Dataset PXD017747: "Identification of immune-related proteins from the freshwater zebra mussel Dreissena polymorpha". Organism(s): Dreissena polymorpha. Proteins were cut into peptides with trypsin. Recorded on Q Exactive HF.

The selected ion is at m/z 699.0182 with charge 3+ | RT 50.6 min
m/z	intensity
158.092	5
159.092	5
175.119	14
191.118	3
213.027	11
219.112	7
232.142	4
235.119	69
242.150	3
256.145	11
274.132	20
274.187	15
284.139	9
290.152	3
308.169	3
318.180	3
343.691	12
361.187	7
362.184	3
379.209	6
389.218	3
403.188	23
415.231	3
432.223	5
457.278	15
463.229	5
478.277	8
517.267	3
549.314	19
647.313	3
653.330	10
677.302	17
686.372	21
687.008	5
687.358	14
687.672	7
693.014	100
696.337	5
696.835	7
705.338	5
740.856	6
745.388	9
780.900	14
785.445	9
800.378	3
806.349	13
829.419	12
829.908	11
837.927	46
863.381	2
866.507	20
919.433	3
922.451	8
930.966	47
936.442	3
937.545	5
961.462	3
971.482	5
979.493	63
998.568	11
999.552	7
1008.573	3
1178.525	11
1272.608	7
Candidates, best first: {"HPWNAGYRDNVVHAVFGR": "firm, 99%"}
Mods: none | Molecular formula: C95H135N31O24 | Mass error: +1.5 ppm | Explained intensity: 68% | Backbone bonds with an ion: 12 of 17 | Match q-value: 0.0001 | Source protein: Vitellogenin domain-containing protein (DPMN_192633, A0A9D4BFA6) | Protein positions: 1481-1498 | Species: Dreissena polymorpha | Precursor neutral mass: 2094.033 Da
Assignments:
m/z 175.119: y1
m/z 232.142: y2
m/z 379.209: y3
m/z 478.277: y4
m/z 549.314: y5
m/z 686.372: y6
m/z 343.691: y6 2+
m/z 785.445: y7
m/z 745.388: y13 2+
m/z 780.900: y14 2+
m/z 837.927: y15 2+
m/z 930.966: y16 2+
m/z 979.493: y17 2+
m/z 653.330: y17 3+
m/z 235.119: b2
m/z 705.338: b12 2+
m/z 158.092: y1-NH3
m/z 362.184: y3-NH3
m/z 829.419: y15-NH3 2+
m/z 922.451: y16-NH3 2+
m/z 403.188: b3-H2O
m/z 696.337: b12-H2O 2+
m/z 800.378: b14-H2O 2+
m/z 693.014: parent-H2O 3+
m/z 256.145: int PW-CO
m/z 284.139: int PW
m/z 318.180: int AVF
m/z 159.092: imm(W)
m/z 696.835: b12-H2O 2+ isotope